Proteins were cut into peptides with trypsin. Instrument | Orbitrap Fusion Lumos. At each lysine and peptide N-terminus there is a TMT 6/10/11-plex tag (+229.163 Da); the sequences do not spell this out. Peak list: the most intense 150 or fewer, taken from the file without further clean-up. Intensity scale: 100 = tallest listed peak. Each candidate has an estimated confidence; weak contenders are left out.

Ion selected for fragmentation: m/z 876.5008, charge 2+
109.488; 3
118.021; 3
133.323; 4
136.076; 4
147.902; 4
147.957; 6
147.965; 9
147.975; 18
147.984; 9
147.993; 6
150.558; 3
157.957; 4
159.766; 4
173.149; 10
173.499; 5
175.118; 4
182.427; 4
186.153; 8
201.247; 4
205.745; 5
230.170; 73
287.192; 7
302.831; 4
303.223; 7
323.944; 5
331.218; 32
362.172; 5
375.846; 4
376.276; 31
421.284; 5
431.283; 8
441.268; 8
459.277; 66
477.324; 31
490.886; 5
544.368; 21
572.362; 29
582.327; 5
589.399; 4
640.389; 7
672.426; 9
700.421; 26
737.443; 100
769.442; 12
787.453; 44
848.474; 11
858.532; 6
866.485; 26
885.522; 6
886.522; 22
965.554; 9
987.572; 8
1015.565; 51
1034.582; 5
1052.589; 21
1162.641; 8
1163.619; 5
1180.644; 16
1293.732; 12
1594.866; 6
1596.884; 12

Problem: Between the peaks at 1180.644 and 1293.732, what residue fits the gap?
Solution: The spacing of 113.088 matches leucine or isoleucine (L/I), whose residue mass is 113.084.

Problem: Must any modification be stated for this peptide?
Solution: The answer is no.

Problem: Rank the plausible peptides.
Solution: TQIQSVEPYTK
Confidence: 0.99

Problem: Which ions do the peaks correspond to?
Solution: y1 at 376.276, y2 at 477.324, y3 at 640.389, y4 at 737.443, y5 at 866.485, y6 at 965.554, y7 at 1052.589, y8 at 1180.644, y9 at 1293.732, b1 at 331.218, b2 at 459.277, b3 at 572.362, b4 at 700.421, b5 at 787.453, b6 at 886.522, b7 at 1015.565, y5-H2O at 848.474, y7-H2O at 1034.582, y8-H2O at 1162.641, y8-NH3 at 1163.619, b2-H2O at 441.268, b5-H2O at 769.442, a1 at 303.223, a2 at 431.283, a3 at 544.368, a4 at 672.426, a6 at 858.532, a7 at 987.572, internal PYT at 362.172, Y immonium at 136.076, intact tag at 230.170

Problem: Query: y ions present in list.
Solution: y1, y2, y3, y4, y5, y6, y7, y8 and y9.

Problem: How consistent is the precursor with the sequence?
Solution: The calculated value is m/z 876.5008, and the resulting error is 0.0 ppm.

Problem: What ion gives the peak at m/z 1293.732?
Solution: m/z 1293.732 is due to y9, that is, the last 9 residues (IQSVEPYTK), charge 1+.